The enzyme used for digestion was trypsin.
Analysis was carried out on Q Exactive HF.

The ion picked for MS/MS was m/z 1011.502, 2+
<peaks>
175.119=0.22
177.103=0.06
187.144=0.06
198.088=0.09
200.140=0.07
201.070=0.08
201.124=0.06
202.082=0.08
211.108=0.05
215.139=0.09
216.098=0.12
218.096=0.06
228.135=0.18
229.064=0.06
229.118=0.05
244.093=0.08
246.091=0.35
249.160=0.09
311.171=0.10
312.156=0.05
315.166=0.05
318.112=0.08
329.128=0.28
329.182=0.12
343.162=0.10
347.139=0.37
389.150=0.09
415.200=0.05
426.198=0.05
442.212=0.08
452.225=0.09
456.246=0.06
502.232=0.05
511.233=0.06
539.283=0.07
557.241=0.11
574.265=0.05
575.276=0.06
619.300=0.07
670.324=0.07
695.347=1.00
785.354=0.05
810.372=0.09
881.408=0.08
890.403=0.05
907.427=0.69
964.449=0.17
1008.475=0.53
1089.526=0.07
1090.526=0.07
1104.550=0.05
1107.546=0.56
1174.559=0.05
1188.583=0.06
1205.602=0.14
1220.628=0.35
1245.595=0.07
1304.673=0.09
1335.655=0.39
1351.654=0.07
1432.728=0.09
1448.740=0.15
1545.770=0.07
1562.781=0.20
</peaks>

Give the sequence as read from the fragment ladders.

Precursor m/z = 1011.502, charge = 2+, neutral mass = 2020.989 Da.

y series | from C-terminus | start H2O + H+ (19.018):
y1 175.119: +156.101 = R
y3 452.225: +277.106 = maybe N + Y; order not shown
y? 695.347: +243.122 = maybe D + K, or R + S; order not shown
y? 810.372: +115.025 = a gap consistent with D
y? 907.427: +97.055 = P
y? 1008.475: +101.048 = T
y? 1107.546: +99.071 = V
y? 1220.628: +113.082 = L/I
y? 1335.655: +115.027 = D
y? 1448.740: +113.085 = L/I
y? 1562.781: +114.041 = N
Taking the last y ion from MH+ leaves 459.22 = a gap that this step does not resolve

Starting from a proton (1.007), the b series reads from the N-terminus:
b2 246.091: +245.084 = maybe M + N; order not shown
b3 347.139: +101.048 = T
b5 574.265: +227.126 = maybe A + R, or L/I + N, or Q + V; order not shown

Joining the ladders at b 347.139 and y 1562.781: 113.08 = L/I

The steps fix [245.084]TLNLDLVTP[115.025][243.122][277.106]R, where a mass stands for residues that they leave open. Each L may be isoleucine.

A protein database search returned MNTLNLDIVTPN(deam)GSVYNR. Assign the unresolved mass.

MN accounts for the 245.084 gap (calc. 245.083).
N(deam) accounts for the 115.025 gap (calc. 115.027).
GSV accounts for the 243.122 gap (calc. 243.122).
YN accounts for the 277.106 gap (calc. 277.106).
Whole peptide: calculated 2020.989 Da, measured 2020.989.

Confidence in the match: 0.99
Labelled peaks:
* 695.347 = y6
* 907.427 = y8
* 1107.546 = y10
* 1008.475 = y9
* 1335.655 = y12
* 347.139 = b3
* 246.091 = b2
* 1220.628 = y11
* 329.128 = b3-H2O
* 175.119 = y1
* 1562.781 = y14
* 228.135 = int(LN)
* 1448.740 = y13
* 216.098 = int(NT)
* 329.182 = int(NTL)
* 557.241 = b5-NH3
* 343.162 = int(NLD)
* 311.171 = int(NTL-H2O)
* 452.225 = y3
* 198.088 = int(NT-H2O)
* 215.139 = int(TL)
* 810.372 = y7
* 442.212 = b4-H2O
* 200.140 = int(LN-CO)
* 670.324 = b6-NH3
* 1090.526 = y10-NH3
* 1089.526 = y10-H2O
* 218.096 = a2
* 201.124 = int(VT)
* 456.246 = int(LNLD)
* 187.144 = int(TL-CO)
* 229.064 = b2-NH3
* 785.354 = b7-NH3
* 574.265 = b5
* 890.403 = y8-NH3
* 229.118 = int(LD)